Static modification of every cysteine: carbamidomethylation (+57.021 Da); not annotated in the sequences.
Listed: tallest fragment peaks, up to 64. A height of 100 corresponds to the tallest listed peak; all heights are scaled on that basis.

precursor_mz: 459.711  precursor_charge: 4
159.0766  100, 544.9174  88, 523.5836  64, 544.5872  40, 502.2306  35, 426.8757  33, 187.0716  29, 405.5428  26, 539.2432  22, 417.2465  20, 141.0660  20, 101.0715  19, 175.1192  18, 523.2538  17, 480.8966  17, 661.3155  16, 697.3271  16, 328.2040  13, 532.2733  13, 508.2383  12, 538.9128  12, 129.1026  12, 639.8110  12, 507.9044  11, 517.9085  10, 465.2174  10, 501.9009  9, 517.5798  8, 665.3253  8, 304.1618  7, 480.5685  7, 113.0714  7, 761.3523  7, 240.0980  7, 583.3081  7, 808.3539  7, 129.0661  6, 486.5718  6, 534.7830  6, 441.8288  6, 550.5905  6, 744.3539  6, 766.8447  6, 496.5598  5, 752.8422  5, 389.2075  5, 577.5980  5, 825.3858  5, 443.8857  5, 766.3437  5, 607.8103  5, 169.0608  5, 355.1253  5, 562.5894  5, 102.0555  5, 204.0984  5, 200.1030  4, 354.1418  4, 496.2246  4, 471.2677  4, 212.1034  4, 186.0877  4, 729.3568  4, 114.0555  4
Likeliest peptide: DAQQDARDKM[+15.9949]EDIER [secure]
Explained intensity: 43%
Observed mass: 1834.815 Da
Labelled peaks: 101.0715 (imm. Q), 102.0555 (imm. E), 159.0766 (a2), 169.0608 (b2-H2O), 175.1192 (y1), 187.0716 (b2), 304.1618 (y2), 417.2465 (y3), 426.8757 (y10+++), 465.2174 (y11+++), 471.2677 (int(ARDK)), 507.9044 (y12+++), 508.2383 (y12+++ 13C), 532.2733 (y4), 550.5905 (y13+++), 607.8103 (y10-CH4SO++), 639.8110 (y10++), 661.3155 (y5), 665.3253 (y11-CH4SO++), 697.3271 (y11++), 729.3568 (y12-CH4SO++), 744.3539 (y6-CH4SO), 752.8422 (y12-NH3++), 761.3523 (y12++), 808.3539 (y6), 825.3858 (y13++)

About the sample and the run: Taxon: Homo sapiens. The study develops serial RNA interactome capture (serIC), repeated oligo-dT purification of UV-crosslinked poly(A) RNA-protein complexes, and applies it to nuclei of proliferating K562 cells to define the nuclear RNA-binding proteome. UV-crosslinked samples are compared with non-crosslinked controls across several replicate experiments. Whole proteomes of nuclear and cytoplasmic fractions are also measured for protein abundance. Sample conditions: strain: K562; material: nuclear fraction; extract: total protein; method: nanoLC-MS/MS Q Exactive Plus, data-dependent. Protease: trypsin. Fragmentation type: HCD.